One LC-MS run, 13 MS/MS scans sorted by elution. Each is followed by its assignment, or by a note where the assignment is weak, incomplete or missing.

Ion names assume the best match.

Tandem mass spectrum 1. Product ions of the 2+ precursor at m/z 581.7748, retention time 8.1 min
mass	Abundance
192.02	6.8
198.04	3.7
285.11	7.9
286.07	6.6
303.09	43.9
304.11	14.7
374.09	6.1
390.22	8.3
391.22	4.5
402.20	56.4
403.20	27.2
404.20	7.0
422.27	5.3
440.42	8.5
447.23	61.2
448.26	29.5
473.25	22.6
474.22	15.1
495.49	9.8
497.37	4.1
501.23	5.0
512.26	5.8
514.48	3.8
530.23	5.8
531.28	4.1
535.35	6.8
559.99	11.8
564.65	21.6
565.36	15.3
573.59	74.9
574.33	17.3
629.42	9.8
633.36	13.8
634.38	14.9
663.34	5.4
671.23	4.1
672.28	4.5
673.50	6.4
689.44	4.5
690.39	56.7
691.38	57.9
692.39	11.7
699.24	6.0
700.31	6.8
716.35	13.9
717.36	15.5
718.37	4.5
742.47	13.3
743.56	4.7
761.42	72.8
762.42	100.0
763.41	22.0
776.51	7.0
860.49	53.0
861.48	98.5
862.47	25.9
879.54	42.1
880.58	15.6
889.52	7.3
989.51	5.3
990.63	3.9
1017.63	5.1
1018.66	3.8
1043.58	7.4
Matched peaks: y3 (390.22) | y4 (447.23) | y5 (633.36) | y6 (690.39) | y7 (761.42) | y8 (860.49) | b3 (402.20) | b4 (473.25) | b5 (530.23) | b6 (716.35) | y6-H2O (672.28) | b5-H2O (512.26) | b6-NH3 (699.24) | b2 or y2 (303.09)
Putative peptide: C[+71.0371]QVAGWGSQR
Confidence: likely
Next best: n/a

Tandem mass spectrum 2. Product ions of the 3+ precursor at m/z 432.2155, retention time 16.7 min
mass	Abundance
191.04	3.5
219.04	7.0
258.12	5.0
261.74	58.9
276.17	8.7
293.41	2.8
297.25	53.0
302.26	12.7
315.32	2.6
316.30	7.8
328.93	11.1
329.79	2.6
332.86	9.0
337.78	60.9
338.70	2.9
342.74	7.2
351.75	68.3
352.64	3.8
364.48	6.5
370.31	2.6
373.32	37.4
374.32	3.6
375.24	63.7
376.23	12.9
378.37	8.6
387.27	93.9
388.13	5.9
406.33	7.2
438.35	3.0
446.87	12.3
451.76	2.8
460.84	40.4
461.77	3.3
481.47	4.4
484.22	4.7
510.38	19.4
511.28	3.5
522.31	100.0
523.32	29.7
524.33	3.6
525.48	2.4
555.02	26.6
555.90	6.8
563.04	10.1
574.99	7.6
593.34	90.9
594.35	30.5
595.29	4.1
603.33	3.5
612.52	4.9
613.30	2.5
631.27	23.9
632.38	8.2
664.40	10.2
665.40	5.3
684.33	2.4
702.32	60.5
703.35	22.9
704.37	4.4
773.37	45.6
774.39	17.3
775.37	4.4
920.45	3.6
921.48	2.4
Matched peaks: y2 (276.17) | y3 (375.24) | y5 (603.33) | y5²⁺ (302.26) | y10²⁺ (612.52) | b8 (920.45) | b8²⁺ (460.84) | b9²⁺ (510.38) | b10²⁺ (574.99) | y2-H2O (258.12) | b6-H2O²⁺ (337.78) | y3+i (376.23) | b8+i (921.48)
Putative peptide: ASSM[+15.9949]RE[+14.0157]DLVEK
Confidence: toss-up
Next best: ASSM[+15.9949]R[+14.0157]EDLVEK, long shot
These differ only in where the modification sits.

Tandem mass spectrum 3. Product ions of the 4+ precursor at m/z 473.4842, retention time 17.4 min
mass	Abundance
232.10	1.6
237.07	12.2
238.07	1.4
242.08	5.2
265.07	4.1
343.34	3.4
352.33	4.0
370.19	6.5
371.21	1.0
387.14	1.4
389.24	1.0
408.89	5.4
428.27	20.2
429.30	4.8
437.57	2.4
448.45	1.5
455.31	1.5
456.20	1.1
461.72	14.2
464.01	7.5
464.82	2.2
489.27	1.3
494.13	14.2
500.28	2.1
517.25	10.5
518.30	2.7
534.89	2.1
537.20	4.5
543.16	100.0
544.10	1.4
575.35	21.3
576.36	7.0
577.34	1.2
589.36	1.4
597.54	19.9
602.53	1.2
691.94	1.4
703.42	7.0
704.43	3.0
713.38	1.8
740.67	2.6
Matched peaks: no assignments
Putative peptide: unidentified

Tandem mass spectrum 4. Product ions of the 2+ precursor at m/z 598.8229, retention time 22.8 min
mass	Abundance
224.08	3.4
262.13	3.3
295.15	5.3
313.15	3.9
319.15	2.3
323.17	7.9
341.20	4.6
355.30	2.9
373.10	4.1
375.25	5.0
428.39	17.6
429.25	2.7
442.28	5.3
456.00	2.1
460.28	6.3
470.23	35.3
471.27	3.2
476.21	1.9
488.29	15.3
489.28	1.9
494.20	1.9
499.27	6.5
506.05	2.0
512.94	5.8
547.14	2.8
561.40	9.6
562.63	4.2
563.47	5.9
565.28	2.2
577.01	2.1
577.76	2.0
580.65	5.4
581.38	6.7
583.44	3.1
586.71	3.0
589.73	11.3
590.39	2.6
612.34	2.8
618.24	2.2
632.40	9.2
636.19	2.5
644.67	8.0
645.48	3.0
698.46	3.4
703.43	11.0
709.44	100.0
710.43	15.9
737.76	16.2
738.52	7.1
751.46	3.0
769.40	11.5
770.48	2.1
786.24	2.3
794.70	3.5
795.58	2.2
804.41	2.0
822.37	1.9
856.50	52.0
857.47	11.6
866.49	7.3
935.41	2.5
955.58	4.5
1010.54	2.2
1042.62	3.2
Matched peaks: y4 (428.39) | y5 (499.27) | y8 (710.43) | b6 (698.46) | b7 (769.40) | b8 (866.49) | b2-H2O (295.15) | b3-NH3 (470.23) | b7-H2O (751.46) | prec-H2O²⁺ (589.73) | y4+i (429.25) | b3-NH3+i (471.27) | b7+i (770.48)
Putative peptide: RRC[+71.0371]GGPAPGVR
Confidence: toss-up
Next best: n/a

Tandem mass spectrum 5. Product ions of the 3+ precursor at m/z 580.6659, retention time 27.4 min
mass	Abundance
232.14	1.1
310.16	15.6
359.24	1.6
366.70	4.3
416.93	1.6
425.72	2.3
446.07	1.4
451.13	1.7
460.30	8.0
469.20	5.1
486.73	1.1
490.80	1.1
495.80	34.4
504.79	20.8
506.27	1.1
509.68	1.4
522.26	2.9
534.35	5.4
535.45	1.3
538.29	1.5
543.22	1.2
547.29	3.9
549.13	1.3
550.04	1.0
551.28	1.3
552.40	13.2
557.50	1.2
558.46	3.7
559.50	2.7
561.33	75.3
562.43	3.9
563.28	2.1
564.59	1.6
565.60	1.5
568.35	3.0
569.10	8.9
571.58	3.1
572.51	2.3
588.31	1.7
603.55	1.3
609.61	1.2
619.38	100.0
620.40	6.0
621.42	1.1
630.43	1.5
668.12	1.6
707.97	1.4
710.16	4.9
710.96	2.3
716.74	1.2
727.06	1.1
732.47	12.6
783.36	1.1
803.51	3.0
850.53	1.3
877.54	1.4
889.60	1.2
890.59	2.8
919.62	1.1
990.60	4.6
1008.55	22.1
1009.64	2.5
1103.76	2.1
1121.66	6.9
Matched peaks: y4 (522.26) | y5 (619.38) | y5²⁺ (310.16) | y6 (732.47) | y6²⁺ (366.70) | y7 (803.51) | y8 (890.59) | b4 (534.35) | b7 (850.53) | b7²⁺ (425.72) | b8²⁺ (469.20) | b9 (1008.55) | b9²⁺ (504.79) | b10 (1121.66) | b10²⁺ (561.33) | b8-H2O²⁺ (460.30) | b9-H2O (990.60) | b9-H2O²⁺ (495.80) | b10-H2O²⁺ (552.40) | b4+i (535.45) | y5+i (620.40) | b9+i (1009.64)
Putative peptide: [+57.0215]-IHLISTQSAIPYALR
Confidence: toss-up
Next best: IH[+57.0215]LISTQSAIPYALR, long shot
These differ only in where the modification sits.

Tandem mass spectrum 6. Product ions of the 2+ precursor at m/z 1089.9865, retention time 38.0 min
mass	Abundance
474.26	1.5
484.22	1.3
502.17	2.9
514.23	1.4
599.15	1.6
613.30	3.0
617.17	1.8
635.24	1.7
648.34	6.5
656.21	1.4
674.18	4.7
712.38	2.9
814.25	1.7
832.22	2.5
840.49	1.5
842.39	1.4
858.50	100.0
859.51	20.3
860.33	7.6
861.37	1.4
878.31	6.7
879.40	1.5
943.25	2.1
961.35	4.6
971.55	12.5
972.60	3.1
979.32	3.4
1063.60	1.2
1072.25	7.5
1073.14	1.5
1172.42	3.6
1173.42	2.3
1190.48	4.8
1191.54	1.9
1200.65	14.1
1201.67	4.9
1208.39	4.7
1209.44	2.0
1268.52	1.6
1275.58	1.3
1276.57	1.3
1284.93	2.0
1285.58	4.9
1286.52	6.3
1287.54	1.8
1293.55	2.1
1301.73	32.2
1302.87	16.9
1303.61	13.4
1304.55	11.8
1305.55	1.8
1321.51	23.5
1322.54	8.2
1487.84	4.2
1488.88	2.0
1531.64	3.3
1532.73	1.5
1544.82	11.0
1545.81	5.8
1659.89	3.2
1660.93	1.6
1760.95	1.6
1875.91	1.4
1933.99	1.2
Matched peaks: y5 (648.34) | y7 (858.50) | y8 (971.55) | y10 (1200.65) | y11 (1301.73) | y12 (1487.84) | y13 (1544.82) | y14 (1659.89) | b5 (635.24) | b7 (878.31) | b8 (979.32) | b10 (1208.39) | b11 (1321.51) | b13 (1531.64) | b4-H2O (502.17) | b5-H2O (617.17) | b6-H2O (674.18) | b8-H2O (961.35) | b10-H2O (1190.48) | b11-H2O (1303.61) | a11 (1293.55) | y7+i (859.51) | b7+i (879.40) | y8+i (972.60) | y10+i (1201.67) | b10+i (1209.44) | y11+i (1302.87) | b11-H2O+i (1304.55) | b11+i (1322.54) | y12+i (1488.88) | b13+i (1532.73) | y13+i (1545.81) | y14+i (1660.93)
Putative peptide: E[+14.0157]C[+57.0215]DTDGWTNDIPIC[+57.0215]E[+14.0157]VVK
Confidence: likely
Next best: EC[+57.0215]D[+14.0157]TDGWTNDIPIC[+57.0215]E[+14.0157]VVK, long shot
These differ only in where the modification sits.
Organism: Homo sapiens

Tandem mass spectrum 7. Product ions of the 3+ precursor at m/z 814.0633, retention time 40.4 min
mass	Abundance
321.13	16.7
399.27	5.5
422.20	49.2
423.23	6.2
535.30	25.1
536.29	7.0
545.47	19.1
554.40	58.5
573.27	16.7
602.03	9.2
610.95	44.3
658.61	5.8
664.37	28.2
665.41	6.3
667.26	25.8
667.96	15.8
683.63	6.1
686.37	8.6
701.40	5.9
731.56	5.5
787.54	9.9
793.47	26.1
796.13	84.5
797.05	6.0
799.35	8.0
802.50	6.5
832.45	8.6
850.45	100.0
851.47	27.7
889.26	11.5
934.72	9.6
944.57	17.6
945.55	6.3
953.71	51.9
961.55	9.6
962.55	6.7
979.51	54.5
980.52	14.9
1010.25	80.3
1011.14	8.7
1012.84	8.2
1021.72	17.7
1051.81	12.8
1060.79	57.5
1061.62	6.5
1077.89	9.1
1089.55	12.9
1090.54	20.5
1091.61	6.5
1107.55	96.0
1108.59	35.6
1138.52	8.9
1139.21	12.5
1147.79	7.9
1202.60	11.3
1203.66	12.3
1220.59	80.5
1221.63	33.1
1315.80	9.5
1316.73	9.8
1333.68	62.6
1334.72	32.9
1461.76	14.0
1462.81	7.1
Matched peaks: no assignments
Putative peptide: unidentified

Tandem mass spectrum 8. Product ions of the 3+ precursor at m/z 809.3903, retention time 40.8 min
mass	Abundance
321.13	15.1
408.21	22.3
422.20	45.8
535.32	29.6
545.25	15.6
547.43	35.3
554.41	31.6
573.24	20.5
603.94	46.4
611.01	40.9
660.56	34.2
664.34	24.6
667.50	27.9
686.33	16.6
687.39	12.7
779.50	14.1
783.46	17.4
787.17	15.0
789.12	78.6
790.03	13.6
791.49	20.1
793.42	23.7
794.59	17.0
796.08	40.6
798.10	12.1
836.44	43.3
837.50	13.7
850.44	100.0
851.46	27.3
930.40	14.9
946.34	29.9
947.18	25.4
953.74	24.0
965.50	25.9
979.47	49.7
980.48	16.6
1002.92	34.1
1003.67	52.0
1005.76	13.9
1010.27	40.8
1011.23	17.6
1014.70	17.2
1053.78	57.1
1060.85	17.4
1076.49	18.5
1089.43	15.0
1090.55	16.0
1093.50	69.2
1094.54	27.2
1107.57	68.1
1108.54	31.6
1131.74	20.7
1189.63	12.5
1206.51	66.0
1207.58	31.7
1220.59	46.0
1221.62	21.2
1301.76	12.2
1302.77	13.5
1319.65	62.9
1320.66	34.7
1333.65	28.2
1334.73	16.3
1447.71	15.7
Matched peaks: no assignments
Putative peptide: no peptide assigned

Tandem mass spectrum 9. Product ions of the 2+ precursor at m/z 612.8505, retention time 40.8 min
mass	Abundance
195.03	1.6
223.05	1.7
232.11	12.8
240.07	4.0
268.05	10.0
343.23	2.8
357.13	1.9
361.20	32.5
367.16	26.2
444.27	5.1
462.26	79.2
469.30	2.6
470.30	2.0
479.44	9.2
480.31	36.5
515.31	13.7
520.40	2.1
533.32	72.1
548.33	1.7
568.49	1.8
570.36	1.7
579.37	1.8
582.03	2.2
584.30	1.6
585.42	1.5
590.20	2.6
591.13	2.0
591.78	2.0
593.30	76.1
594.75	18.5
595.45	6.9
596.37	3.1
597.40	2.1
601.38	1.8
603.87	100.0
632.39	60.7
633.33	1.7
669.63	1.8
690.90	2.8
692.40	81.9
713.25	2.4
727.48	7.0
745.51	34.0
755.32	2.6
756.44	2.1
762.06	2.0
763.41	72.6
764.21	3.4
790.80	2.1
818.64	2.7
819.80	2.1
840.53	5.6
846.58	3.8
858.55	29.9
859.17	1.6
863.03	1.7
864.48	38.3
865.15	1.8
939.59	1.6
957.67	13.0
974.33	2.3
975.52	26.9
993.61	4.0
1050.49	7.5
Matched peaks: no assignments
Putative peptide: unknown

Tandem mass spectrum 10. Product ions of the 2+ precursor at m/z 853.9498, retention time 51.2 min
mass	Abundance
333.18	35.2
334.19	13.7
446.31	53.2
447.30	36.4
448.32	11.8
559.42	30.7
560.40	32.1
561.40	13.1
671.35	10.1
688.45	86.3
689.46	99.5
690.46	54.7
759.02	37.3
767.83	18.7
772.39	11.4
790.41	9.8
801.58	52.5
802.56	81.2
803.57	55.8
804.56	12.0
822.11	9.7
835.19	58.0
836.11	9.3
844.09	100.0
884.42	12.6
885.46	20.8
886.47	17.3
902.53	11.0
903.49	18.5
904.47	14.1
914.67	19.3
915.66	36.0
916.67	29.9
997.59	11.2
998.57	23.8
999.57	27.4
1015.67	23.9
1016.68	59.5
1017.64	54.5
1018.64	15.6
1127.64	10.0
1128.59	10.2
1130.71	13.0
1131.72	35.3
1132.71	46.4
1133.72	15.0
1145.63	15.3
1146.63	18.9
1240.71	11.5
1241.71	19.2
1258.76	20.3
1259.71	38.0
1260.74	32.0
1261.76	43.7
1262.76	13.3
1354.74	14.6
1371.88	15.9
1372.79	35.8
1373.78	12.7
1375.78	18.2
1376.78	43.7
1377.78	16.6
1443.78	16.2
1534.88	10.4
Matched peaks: y6 (689.46) | y7 (802.56) | y8 (915.66) | y9 (1016.68) | y10 (1145.63) | b5 (561.40) | b10 (1130.71) | y6-H2O (671.35) | y11-H2O (1258.76) | b9-H2O or y9-NH3 (999.57) | prec-H2O²⁺ (844.09)
Putative peptide: LKMGMETLLLANEDK at M+1
Confidence: very likely
Next best: n/a
Modifications: none | Matched intensity: 26% | Organism: Homo sapiens

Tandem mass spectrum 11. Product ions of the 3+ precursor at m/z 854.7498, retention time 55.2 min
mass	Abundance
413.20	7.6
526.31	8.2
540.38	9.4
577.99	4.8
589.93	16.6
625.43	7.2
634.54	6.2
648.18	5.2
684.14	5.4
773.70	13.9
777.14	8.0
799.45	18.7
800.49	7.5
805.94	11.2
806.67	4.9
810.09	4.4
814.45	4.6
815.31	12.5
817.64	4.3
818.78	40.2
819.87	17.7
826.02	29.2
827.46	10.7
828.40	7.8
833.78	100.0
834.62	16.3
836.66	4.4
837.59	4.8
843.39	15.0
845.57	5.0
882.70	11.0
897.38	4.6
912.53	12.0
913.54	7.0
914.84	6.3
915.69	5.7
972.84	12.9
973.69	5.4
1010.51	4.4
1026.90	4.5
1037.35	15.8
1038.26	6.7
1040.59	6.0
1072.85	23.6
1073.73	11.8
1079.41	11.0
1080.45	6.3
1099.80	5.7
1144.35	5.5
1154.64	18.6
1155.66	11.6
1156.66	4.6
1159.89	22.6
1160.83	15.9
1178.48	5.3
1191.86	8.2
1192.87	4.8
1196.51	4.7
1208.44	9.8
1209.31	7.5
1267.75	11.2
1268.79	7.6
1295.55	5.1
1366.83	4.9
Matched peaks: no assignments
Putative peptide: unassigned

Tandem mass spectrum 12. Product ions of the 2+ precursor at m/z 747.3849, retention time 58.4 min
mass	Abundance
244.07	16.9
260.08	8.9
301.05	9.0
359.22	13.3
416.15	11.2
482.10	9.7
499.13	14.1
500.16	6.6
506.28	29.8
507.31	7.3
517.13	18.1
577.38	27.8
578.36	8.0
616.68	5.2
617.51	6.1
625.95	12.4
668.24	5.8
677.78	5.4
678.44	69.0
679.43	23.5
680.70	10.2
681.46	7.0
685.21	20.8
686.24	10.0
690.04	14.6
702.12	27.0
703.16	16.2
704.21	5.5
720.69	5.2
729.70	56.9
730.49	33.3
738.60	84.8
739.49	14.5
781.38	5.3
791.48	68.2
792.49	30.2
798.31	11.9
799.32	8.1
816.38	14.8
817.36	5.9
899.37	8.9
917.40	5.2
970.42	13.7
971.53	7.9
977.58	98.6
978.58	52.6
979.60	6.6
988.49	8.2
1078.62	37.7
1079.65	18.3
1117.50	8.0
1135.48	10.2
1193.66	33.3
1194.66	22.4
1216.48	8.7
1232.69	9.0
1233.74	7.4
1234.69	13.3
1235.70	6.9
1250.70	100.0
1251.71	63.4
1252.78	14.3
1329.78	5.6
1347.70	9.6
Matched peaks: y2 (260.08) | y3 (359.22) | y4 (506.28) | y5 (577.38) | y6 (678.44) | y7 (791.48) | y8 (977.58) | y9 (1078.62) | y10 (1193.66) | y11 (1250.70) | y11²⁺ (625.95) | y12²⁺ (690.04) | b2 (244.07) | b3 (301.05) | b4 (416.15) | b5 (517.13) | b7 (816.38) | b8 (917.40) | b9 (988.49) | b10 (1135.48) | b11 (1234.69) | b12 (1347.70) | y11-H2O (1232.69) | b5-H2O (499.13) | b6-H2O (685.21) | b7-H2O (798.31) | b8-H2O (899.37) | b9-H2O (970.42) | b10-H2O (1117.50) | b11-H2O (1216.48) | b12-H2O (1329.78) | prec-H2O²⁺ (738.60) | y4+i (507.31) | y5+i (578.36) | y6+i (679.43) | y7+i (792.49) | b7+i (817.36) | y8+i (978.58) | y9+i (1079.65) | y10+i (1194.66) | b11+i (1235.70) | y11+i (1251.71)
Putative peptide: N[+0.9840]QGN[+0.9840]TWLTAFVLK
Confidence: likely
Next best: NQ[+0.9840]GN[+0.9840]TWLTAFVLK, long shot
These differ only in where the modification sits.

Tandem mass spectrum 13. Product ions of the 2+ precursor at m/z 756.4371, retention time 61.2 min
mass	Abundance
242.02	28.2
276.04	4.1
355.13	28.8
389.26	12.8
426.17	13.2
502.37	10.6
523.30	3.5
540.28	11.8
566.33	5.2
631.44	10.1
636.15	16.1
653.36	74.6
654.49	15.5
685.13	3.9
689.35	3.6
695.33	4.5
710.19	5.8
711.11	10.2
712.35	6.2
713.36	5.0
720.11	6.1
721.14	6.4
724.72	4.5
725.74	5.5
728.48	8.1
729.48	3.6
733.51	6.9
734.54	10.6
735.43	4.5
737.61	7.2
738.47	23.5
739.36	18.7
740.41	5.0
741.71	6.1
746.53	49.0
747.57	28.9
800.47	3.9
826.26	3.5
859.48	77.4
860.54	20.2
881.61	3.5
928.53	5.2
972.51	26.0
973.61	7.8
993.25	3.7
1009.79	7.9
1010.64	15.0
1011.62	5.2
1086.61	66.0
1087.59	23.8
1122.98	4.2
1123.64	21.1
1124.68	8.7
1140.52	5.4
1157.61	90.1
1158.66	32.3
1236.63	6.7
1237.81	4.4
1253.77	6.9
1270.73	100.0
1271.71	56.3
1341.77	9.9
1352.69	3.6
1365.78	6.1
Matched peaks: y2 (276.04) | y3 (389.26) | y4 (502.37) | y5 (631.44) | y6 (746.53) | y7 (859.48) | y8 (972.51) | y9 (1086.61) | y10 (1157.61) | y11 (1270.73) | y11²⁺ (636.15) | y12 (1341.77) | b2 (242.02) | b3 (355.13) | b4 (426.17) | b5 (540.28) | b6 (653.36) | b8 (881.61) | b9 (1010.64) | b10 (1123.64) | b11 (1236.63) | b12 (1365.78) | y6-H2O (728.48) | y10-NH3 (1140.52) | y11-NH3 (1253.77) | b5-NH3 (523.30) | a7 (738.47) | b6+i (654.49) | y6-H2O+i (729.48) | y7+i (860.54) | y8+i (973.61) | b9+i (1011.62) | y9+i (1087.59) | b10+i (1124.68) | y10+i (1158.66) | b11+i (1237.81) | y11+i (1271.71)
Putative peptide: [+57.0215]-IAIANIIDEIIEK
Confidence: very likely
Next best: n/a
Modifications: carbamidomethylation on the N-terminus | Matched intensity: 83% | Organism: Homo sapiens

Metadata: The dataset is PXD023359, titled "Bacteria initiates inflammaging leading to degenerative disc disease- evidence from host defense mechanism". This sample is of Homo sapiens origin. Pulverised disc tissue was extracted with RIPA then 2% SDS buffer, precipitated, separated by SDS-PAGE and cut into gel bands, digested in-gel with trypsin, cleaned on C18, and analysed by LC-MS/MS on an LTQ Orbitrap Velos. The sample: clinical group: degenerated disc. The enzyme used for digestion was trypsin. These are CID spectra acquired on LTQ Orbitrap Velos. Fragment masses are of low resolution, good to about 0.5 m/z.